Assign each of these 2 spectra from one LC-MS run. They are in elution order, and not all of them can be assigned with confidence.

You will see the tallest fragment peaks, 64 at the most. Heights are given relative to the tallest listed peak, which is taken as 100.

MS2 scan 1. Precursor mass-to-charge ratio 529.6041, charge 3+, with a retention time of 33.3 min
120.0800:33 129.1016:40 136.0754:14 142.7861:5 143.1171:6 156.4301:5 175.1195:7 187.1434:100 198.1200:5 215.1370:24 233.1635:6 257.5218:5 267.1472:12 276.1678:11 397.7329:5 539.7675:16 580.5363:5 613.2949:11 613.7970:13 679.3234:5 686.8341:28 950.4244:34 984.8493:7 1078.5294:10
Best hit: TIFFKD[-18.0106]DGNYKTR, tentative; TIFFKDD[-18.0106]GNYKTR, tentative
Positional isomers that this scan does not fully resolve.
Matched peaks, assuming the first:
120.0800 33 F immonium
129.1016 40 unknown
136.0754 14 Y immonium
142.7861 5 unknown
143.1171 6 unknown
156.4301 5 unknown
175.1195 7 y_1
187.1434 100 a_2
198.1200 5 unknown
215.1370 24 b_2
233.1635 6 unknown
257.5218 5 unknown
267.1472 12 unknown
276.1678 11 y_2
397.7329 5 unknown
539.7675 16 y_9++
580.5363 5 unknown
613.2949 11 y_10++
613.7970 13 y_10++ isotope
679.3234 5 unknown
686.8341 28 y_11++
950.4244 34 y_8
984.8493 7 unknown
1078.5294 10 y_9

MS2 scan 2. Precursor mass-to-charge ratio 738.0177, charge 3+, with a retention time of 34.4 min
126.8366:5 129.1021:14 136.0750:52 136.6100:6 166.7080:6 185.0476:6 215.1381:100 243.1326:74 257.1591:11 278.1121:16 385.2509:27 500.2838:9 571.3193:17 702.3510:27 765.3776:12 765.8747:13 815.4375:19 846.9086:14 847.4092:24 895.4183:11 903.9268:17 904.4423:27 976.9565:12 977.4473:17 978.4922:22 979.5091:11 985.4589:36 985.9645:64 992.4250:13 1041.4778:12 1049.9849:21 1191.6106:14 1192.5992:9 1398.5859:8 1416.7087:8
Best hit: no confident match

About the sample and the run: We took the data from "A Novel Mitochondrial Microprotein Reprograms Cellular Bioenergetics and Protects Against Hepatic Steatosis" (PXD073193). Taxon: Homo sapiens. Sample details: extract: immunoprecipitate, in-gel tryptic digest. Digested with trypsin. The peptide ions were fragmented by HCD; the mass spectrometer was Orbitrap Exploris 480.